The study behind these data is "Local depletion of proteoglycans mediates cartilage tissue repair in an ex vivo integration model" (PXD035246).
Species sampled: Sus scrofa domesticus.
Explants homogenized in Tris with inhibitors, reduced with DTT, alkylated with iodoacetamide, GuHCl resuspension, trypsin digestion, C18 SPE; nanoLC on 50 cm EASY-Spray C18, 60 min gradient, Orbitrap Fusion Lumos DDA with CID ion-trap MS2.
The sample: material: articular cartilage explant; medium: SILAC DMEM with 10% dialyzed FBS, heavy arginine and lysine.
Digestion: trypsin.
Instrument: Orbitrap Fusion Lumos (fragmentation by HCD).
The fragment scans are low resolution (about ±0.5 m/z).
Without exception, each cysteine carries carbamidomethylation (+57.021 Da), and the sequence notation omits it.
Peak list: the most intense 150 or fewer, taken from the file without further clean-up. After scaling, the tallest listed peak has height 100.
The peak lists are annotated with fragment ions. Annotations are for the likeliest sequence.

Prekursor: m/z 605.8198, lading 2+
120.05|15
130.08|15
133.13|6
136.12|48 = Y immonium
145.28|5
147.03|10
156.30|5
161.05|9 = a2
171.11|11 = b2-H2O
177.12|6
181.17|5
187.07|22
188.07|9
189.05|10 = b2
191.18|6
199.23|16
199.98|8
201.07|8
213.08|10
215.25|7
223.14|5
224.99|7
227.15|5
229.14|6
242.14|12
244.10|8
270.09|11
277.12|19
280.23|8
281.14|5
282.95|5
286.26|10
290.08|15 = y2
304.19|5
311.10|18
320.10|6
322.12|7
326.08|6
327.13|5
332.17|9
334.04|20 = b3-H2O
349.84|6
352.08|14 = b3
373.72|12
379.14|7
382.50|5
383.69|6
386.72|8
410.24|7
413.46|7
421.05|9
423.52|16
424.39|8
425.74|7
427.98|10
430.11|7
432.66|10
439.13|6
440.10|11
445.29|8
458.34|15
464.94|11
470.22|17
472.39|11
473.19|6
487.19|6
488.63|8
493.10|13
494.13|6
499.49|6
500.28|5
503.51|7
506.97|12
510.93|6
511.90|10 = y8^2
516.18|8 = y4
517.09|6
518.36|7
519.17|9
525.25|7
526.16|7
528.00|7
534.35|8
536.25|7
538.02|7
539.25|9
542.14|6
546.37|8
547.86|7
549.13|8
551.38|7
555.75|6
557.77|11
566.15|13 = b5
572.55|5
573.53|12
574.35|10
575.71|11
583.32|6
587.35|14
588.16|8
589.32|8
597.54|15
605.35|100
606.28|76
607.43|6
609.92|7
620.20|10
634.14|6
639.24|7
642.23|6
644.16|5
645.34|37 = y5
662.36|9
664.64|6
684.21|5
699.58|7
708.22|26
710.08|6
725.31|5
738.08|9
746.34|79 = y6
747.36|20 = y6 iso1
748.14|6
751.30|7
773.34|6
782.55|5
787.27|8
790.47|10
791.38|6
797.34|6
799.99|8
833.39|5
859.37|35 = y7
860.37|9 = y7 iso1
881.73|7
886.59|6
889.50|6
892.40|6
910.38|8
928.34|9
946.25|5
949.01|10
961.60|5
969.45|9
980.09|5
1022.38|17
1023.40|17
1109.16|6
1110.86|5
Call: TSYLTELIDR
P(correct): 75%
Next best: none found
Neutral mass: 1209.625 Da